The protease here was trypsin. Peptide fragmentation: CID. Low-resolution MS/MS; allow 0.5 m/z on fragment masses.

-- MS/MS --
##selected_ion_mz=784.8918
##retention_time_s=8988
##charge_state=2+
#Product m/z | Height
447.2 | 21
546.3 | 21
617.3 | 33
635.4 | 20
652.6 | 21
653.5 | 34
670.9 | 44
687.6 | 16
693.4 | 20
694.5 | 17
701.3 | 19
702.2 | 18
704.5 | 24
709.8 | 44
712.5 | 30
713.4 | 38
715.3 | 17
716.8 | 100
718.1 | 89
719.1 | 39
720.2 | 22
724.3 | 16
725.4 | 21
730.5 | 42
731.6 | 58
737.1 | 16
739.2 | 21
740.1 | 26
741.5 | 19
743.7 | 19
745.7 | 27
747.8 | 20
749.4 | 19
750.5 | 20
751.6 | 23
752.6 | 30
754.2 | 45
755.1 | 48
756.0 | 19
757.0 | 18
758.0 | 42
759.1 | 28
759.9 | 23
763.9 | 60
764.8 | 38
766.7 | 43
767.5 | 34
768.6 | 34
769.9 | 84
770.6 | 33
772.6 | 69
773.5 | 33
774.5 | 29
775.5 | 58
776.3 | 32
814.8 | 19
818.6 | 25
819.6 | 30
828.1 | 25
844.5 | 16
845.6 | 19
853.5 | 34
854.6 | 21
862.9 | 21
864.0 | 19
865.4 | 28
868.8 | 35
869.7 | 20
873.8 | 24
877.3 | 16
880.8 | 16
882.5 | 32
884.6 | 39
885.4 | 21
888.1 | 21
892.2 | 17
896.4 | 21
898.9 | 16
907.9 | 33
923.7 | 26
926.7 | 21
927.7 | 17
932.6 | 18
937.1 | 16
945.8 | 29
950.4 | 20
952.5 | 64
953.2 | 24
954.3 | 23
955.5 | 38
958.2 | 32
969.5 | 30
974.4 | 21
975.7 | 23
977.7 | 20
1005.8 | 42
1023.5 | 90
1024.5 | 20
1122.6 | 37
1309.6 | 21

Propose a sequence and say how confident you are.
DLAM(+15.99)VASDMM(+15.99)VLLK
ID confidence: 90%
Not ruled out: DLAM(+15.99)VASDM(+15.99)MVLLK, 10%
Positional isomers that this scan does not fully resolve.

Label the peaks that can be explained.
{"y(6)": 750.5, "y(7)": 865.4, "y(8)": 952.5, "y(9)": 1023.5, "y(10)": 1122.6, "y(11)++": 635.4, "y(12)++": 670.9, "b(4)": 447.2, "b(5)": 546.3, "b(6)": 617.3, "b(7)": 704.5, "b(9)": 950.4, "b(12)": 1309.6, "y(9) isotope": 1024.5}

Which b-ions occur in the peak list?
b4, b5, b6, b7, b9 and b12.

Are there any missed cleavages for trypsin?
Zero.